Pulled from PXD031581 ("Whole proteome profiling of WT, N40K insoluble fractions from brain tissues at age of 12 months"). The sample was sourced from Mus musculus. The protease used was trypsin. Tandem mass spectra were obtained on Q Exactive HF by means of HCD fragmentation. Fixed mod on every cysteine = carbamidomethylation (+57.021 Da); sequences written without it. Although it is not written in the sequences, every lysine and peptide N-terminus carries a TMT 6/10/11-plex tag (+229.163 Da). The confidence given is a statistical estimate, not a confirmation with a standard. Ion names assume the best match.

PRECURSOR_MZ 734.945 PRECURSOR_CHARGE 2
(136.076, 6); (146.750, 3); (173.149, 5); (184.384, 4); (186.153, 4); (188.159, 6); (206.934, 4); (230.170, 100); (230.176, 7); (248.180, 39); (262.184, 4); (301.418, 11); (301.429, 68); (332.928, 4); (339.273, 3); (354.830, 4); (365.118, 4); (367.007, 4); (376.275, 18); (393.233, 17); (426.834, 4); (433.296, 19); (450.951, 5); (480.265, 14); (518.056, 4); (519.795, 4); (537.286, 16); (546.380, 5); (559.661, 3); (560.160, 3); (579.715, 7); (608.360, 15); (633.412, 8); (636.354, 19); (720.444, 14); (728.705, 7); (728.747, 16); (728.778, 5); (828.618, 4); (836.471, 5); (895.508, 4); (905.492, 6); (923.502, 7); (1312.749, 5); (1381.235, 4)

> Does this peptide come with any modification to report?
No.

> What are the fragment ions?
376.28 y1 +K | 433.30 y2 +G | 546.38 y3 +I | 633.41 y4 +S | 720.44 y5 +S | 393.23 b1 +Y | 480.27 b2 +S | 537.29 b3 +G | 636.35 b4 +V | 836.47 b6 +LS | 923.50 b7 +S | 905.49 b7-H2O | 608.36 a4 | 895.51 a7 | 136.08 imm(Y) | 230.17 intact tag

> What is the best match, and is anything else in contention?
- YSGVLSSIGK, 99%